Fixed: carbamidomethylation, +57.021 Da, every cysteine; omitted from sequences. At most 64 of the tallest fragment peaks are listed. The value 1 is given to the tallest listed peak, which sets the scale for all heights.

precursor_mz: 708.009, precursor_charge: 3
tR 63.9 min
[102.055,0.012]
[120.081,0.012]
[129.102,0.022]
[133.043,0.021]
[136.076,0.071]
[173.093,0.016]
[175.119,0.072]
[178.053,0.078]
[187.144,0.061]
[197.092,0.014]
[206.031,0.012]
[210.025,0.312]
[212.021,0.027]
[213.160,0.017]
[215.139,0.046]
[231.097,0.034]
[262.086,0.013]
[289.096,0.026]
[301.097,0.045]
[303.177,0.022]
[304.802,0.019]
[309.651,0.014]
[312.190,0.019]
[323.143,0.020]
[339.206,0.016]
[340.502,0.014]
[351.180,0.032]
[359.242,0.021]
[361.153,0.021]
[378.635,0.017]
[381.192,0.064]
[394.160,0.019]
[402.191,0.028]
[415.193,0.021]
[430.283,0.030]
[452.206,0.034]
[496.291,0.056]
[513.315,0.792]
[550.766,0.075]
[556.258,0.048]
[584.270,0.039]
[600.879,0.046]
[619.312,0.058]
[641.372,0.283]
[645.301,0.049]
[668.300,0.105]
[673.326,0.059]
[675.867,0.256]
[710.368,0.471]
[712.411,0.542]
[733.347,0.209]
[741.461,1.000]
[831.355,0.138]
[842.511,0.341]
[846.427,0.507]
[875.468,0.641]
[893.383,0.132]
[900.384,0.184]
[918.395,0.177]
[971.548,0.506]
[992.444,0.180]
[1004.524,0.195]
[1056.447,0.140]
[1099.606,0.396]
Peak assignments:
175.119  y1
303.177  y2
513.315  y4
641.372  y5
712.411  y6
875.468  y7
1004.524  y8
173.093  b2
668.300  b6
831.355  b7
918.395  b8
496.291  y4-NH3
900.384  b8-H2O
394.160  internal-TEY
102.055  imm(E)
136.076  imm(Y)
Proposed peptide: ATETHQYSVTEYAQPLQR
P(correct): 99%
Chemical formula: C92H140N26O32
Calculated monoisotopic mass: 2121.0127 Da
Explained intensity: 37%
Bond coverage: 11 of 17
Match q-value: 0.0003
Source protein: Uncharacterized protein (CHLRE_08g358579v5, A0A2K3DGA3)
Residues: 260-277

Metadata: Sample from Chlamydomonas reinhardtii. Conditions of this sample: material: isolated lipid droplets; treatment: nitrogen starvation; genotype: abhd1-1 knockout. Enzyme: trypsin. Note that the instrument was Q Exactive HF.